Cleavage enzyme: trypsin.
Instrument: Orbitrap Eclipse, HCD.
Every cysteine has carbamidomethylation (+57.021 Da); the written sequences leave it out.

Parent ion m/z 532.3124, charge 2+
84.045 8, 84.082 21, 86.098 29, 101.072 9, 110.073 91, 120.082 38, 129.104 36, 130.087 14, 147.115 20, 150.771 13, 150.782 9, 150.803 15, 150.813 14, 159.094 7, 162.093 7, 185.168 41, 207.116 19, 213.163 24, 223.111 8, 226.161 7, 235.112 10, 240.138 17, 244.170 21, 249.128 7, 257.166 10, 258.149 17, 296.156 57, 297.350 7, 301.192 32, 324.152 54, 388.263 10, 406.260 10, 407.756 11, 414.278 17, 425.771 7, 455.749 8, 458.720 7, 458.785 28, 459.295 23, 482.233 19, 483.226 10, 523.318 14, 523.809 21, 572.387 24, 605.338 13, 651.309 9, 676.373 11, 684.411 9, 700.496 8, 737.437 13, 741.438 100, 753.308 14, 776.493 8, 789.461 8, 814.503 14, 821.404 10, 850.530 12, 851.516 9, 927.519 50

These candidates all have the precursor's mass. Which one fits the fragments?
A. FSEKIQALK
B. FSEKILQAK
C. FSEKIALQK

C
Matched fragment ions of the b and y series: 6 for A, 6 for B and 8 for C.

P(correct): 99%
Assignments: E-18 immonium = 84.045 | K-17 immonium = 84.082 | L/I immonium = 86.098 | Q immonium = 101.072 | F immonium = 120.082 | y1-18 = 129.104 | y1-17 = 130.087 | y1 = 147.115 | a2 = 207.116 | b2 = 235.112 | y2-18 = 257.166 | y2-17 = 258.149 | y3 = 388.263 | y7-18^2 = 406.260 | y8^2 = 458.785 | y4 = 459.295 | prec-18^2 = 523.318 | prec-17^2 = 523.809 | y5 = 572.387 | b5 = 605.338 | b6 = 676.373 | b7 = 789.461
Apparently also in the isolation window: HWGGNVLGPK, charge 2, m/z 532.79; its peaks: y2 = 244.170 | y3 = 301.192 | b2 = 324.152 | y4 = 414.278 | b6 = 651.309 | y7 = 684.411 | y8 = 741.438 | y9 = 927.519